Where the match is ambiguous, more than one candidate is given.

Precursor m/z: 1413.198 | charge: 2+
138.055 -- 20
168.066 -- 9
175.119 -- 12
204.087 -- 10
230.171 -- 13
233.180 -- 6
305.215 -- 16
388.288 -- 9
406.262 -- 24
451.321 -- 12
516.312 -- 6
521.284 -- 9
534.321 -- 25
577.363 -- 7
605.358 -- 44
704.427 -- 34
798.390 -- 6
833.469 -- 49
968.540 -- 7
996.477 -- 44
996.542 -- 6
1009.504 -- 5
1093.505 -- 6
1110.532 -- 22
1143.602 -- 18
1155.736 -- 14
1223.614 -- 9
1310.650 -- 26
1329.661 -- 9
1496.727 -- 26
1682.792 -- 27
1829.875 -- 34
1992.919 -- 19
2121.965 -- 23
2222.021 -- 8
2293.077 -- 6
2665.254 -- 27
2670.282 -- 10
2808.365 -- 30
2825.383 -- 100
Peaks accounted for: 175.119 y(1), 305.215 cleaved tag, 406.262 b(1), 516.312 b(2)-H2O, 521.284 y(4), 534.321 b(2), 577.363 a(3), 605.358 b(3), 704.427 b(4), 798.390 y(6), 833.469 b(5), 1093.505 y(9)-NH3, 1110.532 y(9), 1143.602 b(7), 1223.614 y(10), 1310.650 y(11), 1329.661 b(9), 1496.727 y(12), 1682.792 y(14), 1992.919 y(16), 2121.965 y(17), 2825.383 precursor
Proposed peptides:
#1 [TMTpro]-TQAVEYFGEWSLNPTNYAFQR: near certain
PTMs: a TMTpro tag on the N-terminus
Intensity explained: 66%
Bonds covered: 13 of 20
Taxon: Python bivittatus
Stretches of unproven order: Y6-F7, G8-E9, N13-T15, N16-Y17, A18-Q20

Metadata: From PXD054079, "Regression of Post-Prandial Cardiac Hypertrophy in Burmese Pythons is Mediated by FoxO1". Species sampled: Python bivittatus. Recorded for this sample: material: heart ventricle tissue; mixed: pooled feeding timepoints (TMT multiplex). Proteins were digested with trypsin. Note that the instrument was Q Exactive HF-X. Fragment peaks have been charge-reduced to 1+ wherever their charge could be determined.